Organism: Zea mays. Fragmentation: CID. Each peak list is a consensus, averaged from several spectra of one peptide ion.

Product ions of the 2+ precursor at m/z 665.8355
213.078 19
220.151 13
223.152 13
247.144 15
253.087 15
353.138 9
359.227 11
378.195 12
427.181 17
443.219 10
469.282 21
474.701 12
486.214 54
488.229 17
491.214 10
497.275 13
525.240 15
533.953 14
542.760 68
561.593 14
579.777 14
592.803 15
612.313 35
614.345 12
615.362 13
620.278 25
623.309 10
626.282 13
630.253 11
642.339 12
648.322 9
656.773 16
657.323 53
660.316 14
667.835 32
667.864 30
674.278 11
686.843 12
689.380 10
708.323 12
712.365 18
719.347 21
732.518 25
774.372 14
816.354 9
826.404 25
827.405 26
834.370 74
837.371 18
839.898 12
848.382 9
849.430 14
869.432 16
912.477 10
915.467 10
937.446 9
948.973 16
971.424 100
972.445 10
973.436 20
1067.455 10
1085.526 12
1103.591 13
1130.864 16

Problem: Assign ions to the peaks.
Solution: b2 at 247.144; internal HD at 253.087; a4 at 469.282; y8^2 at 486.214; y4-17 at 488.229; b4 at 497.275; y9^2 at 542.760; b10^2 at 592.803; b5 at 612.313; y5 at 620.278; parent-17^2 at 657.323; y6 at 719.347; y7-18 at 816.354; b7 at 826.404; b7 isotope at 827.405; y7 at 834.370; b8-17 at 937.446; y8 at 971.424; y9-17 at 1067.455

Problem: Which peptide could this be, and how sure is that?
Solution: FVLHDVDQETK
Confidence: 99%